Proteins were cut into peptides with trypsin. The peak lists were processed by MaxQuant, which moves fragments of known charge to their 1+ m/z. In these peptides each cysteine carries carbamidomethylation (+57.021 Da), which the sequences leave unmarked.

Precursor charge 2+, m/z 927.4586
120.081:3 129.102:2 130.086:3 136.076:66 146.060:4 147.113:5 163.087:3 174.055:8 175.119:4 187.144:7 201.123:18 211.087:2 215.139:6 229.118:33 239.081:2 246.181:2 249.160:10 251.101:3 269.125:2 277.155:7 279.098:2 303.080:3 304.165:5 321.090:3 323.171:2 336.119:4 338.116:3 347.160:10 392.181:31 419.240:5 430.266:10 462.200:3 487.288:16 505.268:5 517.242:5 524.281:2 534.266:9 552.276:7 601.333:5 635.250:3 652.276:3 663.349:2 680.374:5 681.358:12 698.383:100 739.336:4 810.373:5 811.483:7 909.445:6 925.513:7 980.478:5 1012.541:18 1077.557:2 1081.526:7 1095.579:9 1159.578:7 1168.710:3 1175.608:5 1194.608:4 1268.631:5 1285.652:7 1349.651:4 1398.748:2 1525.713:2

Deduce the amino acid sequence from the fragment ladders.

Precursor m/z 927.4586 at 2+ works out to 1852.903 Da neutral mass.

Take water plus a proton (19.018) as the start and read the y series from the C-terminus:
y1 147.113: +128.095 = K
y2 246.181: +99.068 = V
y4 430.266: +184.085 = maybe P + S; order not shown
y5 487.288: +57.022 = G
y6 601.333: +114.045 = N
y7 698.383: +97.050 = P
y9 925.513: +227.130 = maybe A + R, or L/I + N, or Q + V; order not shown
y10 1012.541: +87.028 = S
y11 1159.578: +147.037 = M(+15.99)
y12 1349.651: +190.073 = W(+3.99)
Delta mass, final y ion to intact peptide (MH+): 504.26 = a gap that this step does not resolve

b series from the N-terminal end, starting value H+ (1.007):
b2 229.118: +228.111 = maybe D + L/I, or E + V, or M + P; order not shown
b3 392.181: +163.063 = Y
b4 505.268: +113.087 = L/I

These steps get as far as [228.111]YLW[Trp->Kynurenin]M[Oxidation]S[227.130]PNG[184.085]VK, leaving the gaps open. Mass does not tell L from I, so L stands for either.

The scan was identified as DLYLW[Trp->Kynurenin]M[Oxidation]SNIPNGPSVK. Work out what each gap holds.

- DL: calculated 228.111, observed 228.111
- NI: calculated 227.127, observed 227.130
- PS: calculated 184.085, observed 184.085
Its calculated mass is 1852.903 Da, and the precursor gives 1852.903.

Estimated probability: 90%
Ions assigned:
147.113 y_1+
246.181 y_2+
430.266 y_4+
487.288 y_5+
601.333 y_6+
698.383 y_7+
925.513 y_9+
1012.541 y_10+
1159.578 y_11+
1349.651 y_12+
229.118 b_2+
392.181 b_3+
505.268 b_4+
129.102 y_1-H2O+
130.086 y_1-NH3+
680.374 y_7-H2O+
681.358 y_7-NH3+
1095.579 y_11-CH4SO+
1285.652 y_12-CH4SO+
201.123 a_2+
249.160 int. LY-CO
269.125 int. PNG
277.155 int. LY
304.165 int. LW[Trp->Kynurenin]
338.116 int. W[Trp->Kynurenin]M[Oxidation]
462.200 int. M[Oxidation]SNI
552.276 int. PNGPSV
136.076 Y immonium